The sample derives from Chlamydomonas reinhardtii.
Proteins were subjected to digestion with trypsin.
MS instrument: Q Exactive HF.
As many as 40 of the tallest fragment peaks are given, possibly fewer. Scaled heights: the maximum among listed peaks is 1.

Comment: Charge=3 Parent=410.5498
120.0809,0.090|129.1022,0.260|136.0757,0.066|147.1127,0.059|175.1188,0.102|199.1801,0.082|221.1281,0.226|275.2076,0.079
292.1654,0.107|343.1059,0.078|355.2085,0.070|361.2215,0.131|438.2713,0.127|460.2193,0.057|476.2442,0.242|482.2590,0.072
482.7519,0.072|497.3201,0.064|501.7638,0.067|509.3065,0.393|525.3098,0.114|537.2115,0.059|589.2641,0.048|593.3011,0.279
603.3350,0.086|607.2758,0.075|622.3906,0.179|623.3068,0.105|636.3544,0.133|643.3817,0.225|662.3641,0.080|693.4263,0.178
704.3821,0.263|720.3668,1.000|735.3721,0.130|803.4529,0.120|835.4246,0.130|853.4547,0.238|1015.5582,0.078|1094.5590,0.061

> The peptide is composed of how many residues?
It contains 10 residues.

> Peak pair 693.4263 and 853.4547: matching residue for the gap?
Subtraction gives 160.0284, which matches the residue mass of cysteine (C) with carbamidomethylation (160.0306).

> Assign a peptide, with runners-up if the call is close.
TFQC[Carbamidomethyl]ALAYKK
Confidence: 0.99
Alternatives: none

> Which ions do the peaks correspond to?
120.0809: imm. F | 129.1022: y_1-18 | 136.0757: imm. Y | 147.1127: y_1 | 221.1281: a_2 | 275.2076: y_2 | 438.2713: y_3 | 482.7519: y_8-17^2 | 509.3065: y_4 | 537.2115: b_4 | 622.3906: y_5 | 693.4263: y_6 | 853.4547: y_7

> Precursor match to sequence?
m/z calculated: 410.5498. Resulting error: +0.1 ppm.

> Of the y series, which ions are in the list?
y1, y2, y3, y4, y5, y6 and y7.